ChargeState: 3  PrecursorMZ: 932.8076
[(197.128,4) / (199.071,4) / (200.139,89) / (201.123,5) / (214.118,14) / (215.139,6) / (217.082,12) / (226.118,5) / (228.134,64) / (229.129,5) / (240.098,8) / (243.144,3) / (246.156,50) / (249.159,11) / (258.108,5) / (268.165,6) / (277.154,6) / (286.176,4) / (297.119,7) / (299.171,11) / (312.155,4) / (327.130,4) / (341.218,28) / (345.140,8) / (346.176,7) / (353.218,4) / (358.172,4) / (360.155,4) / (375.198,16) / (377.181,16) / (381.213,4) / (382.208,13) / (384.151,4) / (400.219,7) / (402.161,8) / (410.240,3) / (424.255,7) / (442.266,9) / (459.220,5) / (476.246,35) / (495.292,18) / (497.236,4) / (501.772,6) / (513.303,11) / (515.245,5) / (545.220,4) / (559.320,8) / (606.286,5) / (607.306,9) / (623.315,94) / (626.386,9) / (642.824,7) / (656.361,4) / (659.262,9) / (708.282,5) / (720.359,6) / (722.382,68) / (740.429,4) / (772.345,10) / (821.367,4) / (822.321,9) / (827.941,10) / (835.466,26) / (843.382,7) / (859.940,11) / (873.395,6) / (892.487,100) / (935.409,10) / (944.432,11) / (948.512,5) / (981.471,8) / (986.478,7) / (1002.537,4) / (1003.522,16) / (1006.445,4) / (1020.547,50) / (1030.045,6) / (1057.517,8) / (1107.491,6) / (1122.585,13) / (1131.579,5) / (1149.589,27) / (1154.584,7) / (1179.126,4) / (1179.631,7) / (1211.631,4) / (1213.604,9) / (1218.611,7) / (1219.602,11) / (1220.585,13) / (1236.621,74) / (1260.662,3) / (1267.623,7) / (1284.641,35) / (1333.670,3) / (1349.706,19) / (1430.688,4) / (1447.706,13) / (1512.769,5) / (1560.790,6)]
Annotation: y2 = 246.156; y3 = 375.198; y4 = 476.246; y5 = 623.315; y6 = 722.382; y7 = 835.466; y8 = 892.487; y9 = 1020.547; y10 = 1149.589; y11 = 1236.621; y12 = 1349.706; y13 = 1512.769; b2 = 228.134; b3 = 341.218; b4 = 442.266; b5 = 513.303; b6 = 626.386; b7 = 740.429; b11 = 1213.604; b11++ = 607.306; b12 = 1284.641; b12++ = 642.824; b13 = 1447.706; b14 = 1560.790; b18++ = 981.471; y2-NH3 = 229.129; y3-NH3 = 358.172; y4-NH3 = 459.220; y5-NH3 = 606.286; y9-H2O = 1002.537; y9-NH3 = 1003.522; y9-H2O++ = 501.772; y10-H2O = 1131.579; y11-H2O = 1218.611; y11-NH3 = 1219.602; b4-H2O = 424.255; b5-H2O = 495.292; b12-NH3 = 1267.623; b13-NH3 = 1430.688; a2 = 200.139; IT-H2O internal = 197.128; SE-H2O internal = 199.071; LS internal = 201.123; IT internal = 215.139; SE internal = 217.082; EQ-H2O internal = 240.098; NK internal = 243.144; YL-CO internal = 249.159; EQ internal = 258.108; ITA-H2O internal = 268.165; YL internal = 277.154; ITA internal = 286.176; ALN internal = 299.171; SEQ-H2O internal = 327.130; SEQ internal = 345.140; TALN internal = 400.219; SEQG internal = 402.161
Assignment: NIITALNKDDDAYLSEQGLVFTEAR [confident, 99%]
Modified residues: none
Calculated mass: 2795.3978 Da
Precursor mass error: +1.1 ppm
Intensity explained: 78%
Order not shown by the fragments: N1-I2, K8-D11, A24-R25

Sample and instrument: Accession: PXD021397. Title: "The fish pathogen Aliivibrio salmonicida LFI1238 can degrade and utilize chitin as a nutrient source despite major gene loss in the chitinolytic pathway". organism=Aliivibrio salmonicida LFI1238. Conditions of this sample: strain: LFI1238; medium: minimal medium with 1% beta-chitin as sole carbon source; time: mid-exponential phase. The peptides result from digestion with trypsin. Data were collected with HCD fragmentation on Q Exactive.